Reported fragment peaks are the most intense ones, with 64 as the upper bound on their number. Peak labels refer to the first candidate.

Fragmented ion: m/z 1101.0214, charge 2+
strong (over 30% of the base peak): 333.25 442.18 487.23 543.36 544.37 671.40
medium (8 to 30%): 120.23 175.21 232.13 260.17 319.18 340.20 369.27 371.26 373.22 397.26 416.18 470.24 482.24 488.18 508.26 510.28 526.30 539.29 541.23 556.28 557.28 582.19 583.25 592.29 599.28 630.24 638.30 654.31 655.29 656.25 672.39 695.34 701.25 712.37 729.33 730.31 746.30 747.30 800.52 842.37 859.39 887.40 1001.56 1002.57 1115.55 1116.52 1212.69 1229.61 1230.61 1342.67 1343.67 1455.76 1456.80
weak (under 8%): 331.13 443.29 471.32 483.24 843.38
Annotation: 543.36 is y5, 333.25 is y3, 487.23 is b5, 544.37 is y5 13C, 671.40 is y6, 1229.61 is y11, 729.33 is b7-17, 1230.61 is y11 13C, 630.24 is b6-17, 1342.67 is y12, 175.21 is y1, 1115.55 is y10, 470.24 is b5-17, 746.30 is b7, 859.39 is b8, 416.18 is b4, 1001.56 is y9, 730.31 is b7-17 13C, 842.37 is b8-17, 1116.52 is y10 13C, 654.31 is y6-17, 887.40 is y8, 1455.76 is y13, 488.18 is b5 13C, 1456.80 is y13 13C, 800.52 is y7, 672.39 is y6 13C, 526.30 is y5-17, 747.30 is b7 13C, 1002.57 is y9 13C, 843.38 is b8-17 13C
Top hit: FD[Dehydrated]GNAC[Carbamidomethyl]VLLNNNSEQPIGTR (0.45) / FD[Dehydrated]GNAC[Carbamidomethyl]VILNNNSEQPIGTR (0.45)
I/L variants: identical fragment masses.

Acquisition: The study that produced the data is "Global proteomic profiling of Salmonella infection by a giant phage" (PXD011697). The study asks whether mass spectrometry can characterise the proteome of the giant Salmonella phage SPN3US during liquid infection of Salmonella Typhimurium. Cultures were infected with phage or mock-infected with buffer and sampled at several time points after infection. Whole-cell proteins were separated by SDS-PAGE and each lane was cut into slices for LC-MS/MS. Experimental condition: organism: Salmonella enterica serovar Typhimurium; material: cells; medium: M9CA medium with glucose. Digestion was done with trypsin. Recorded on Orbitrap Fusion Lumos. The fragment scans are low resolution (about ±0.5 m/z).